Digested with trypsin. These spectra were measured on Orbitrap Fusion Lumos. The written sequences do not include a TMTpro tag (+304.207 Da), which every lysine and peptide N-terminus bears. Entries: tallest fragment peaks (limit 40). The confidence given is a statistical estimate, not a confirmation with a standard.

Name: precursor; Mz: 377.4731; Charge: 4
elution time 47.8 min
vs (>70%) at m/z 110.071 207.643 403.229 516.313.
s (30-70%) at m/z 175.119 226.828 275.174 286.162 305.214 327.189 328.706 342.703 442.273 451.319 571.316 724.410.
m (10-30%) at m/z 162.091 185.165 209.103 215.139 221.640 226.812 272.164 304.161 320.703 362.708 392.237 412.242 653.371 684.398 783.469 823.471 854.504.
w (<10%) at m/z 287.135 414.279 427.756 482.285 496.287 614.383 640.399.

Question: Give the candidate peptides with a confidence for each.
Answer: HEIVAHLVER, very strong

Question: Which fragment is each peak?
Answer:
mz,ion
175.119,y(1) +R
304.161,y(2) +E
403.229,y(3) +V
516.313,y(4) +L
653.371,y(5) +H
327.189,y(5)^2
724.410,y(6) +A
362.708,y(6)^2
823.471,y(7) +V
412.242,y(7)^2
442.273,b(1) +H
221.640,b(1)^2
571.316,b(2) +E
286.162,b(2)^2
684.398,b(3) +I
342.703,b(3)^2
783.469,b(4) +V
392.237,b(4)^2
854.504,b(5) +A
427.756,b(5)^2
496.287,b(6)^2 +H
287.135,y(2)-NH3
414.279,a(1)
209.103,internal-AH
110.071,imm. H
305.214,cleaved tag

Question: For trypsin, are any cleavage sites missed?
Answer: Zero missed sites.

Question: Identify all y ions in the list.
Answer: y1, y2, y3, y4, y5, y6 and y7.

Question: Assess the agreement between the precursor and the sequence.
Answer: Theoretical m/z = 377.4733, thus error = -0.4 ppm.